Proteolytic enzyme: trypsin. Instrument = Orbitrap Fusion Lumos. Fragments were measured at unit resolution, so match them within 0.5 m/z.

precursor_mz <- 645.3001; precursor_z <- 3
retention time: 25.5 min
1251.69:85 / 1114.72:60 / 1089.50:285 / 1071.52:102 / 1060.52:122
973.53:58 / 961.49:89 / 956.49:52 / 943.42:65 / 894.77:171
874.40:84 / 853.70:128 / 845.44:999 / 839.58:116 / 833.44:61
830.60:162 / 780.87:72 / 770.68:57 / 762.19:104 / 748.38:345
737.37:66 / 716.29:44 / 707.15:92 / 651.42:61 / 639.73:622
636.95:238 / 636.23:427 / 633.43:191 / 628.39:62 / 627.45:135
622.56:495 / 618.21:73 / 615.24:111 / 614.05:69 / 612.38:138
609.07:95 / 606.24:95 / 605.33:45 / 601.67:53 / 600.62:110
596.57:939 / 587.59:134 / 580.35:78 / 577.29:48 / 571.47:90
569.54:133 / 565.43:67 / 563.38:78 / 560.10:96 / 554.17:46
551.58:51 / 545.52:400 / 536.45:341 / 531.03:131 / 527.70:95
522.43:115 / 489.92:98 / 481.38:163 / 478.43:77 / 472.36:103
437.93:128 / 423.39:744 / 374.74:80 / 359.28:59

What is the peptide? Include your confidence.
1) AGQHQSAGHSQPPSSSGSAR (0.99)

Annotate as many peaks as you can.
651.42 y7
748.38 y8
374.74 y8++
845.44 y9
423.39 y9++
973.53 y10
1060.52 y11
531.03 y11++
707.15 y15++
839.58 y17++
560.10 y17+++
737.37 b8
874.40 b9
437.93 b9++
961.49 b10
481.38 b10++
1089.50 b11
545.52 b11++
587.59 b19+++
956.49 y10-NH3
478.43 y10-H2O++
830.60 y17-H2O++
943.42 b10-H2O
472.36 b10-H2O++
1071.52 b11-H2O
536.45 b11-H2O++

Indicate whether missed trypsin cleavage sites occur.
Zero missed sites.

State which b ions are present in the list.
b8, b9, b10, b11 and b19.

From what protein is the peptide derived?
5'-nucleotidase domain-containing protein 2 (NT5DC2, A0ABM5FKD5), residues 59 to 78.

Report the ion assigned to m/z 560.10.
mz=560.10; ion=y17+++; description=the last 17 residues (HQSAGHSQPPSSSGSAR), charge 3+